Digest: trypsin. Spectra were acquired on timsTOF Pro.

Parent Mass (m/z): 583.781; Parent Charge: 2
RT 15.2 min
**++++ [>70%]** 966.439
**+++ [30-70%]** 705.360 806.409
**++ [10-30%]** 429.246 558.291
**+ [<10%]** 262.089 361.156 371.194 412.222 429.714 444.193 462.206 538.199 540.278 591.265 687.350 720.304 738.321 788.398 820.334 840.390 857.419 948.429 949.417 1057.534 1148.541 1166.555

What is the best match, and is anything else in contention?
SIC(cam)TFEPNAK
Match probability: 99%
Other candidates: none in contention

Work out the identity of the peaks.
mz,ion
262.09,int(C(cam)T)
361.16,b3
412.22,y4-NH3
429.25,y4
444.19,b4-H2O
462.21,b4
538.20,int(C(cam)TFE)
540.28,y5-H2O
558.29,y5
591.27,b5-H2O
687.35,y6-H2O
705.36,y6
720.30,b6-H2O
738.32,b6
788.40,y7-H2O
806.41,y7
948.43,y8-H2O
949.42,b8
966.44,y8
1166.56,precursor

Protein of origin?
H-or Na-translocating F-type (AM587_10006155, A0A0W8C574), residues 145 to 154 (other genes whose proteins hold it: 2).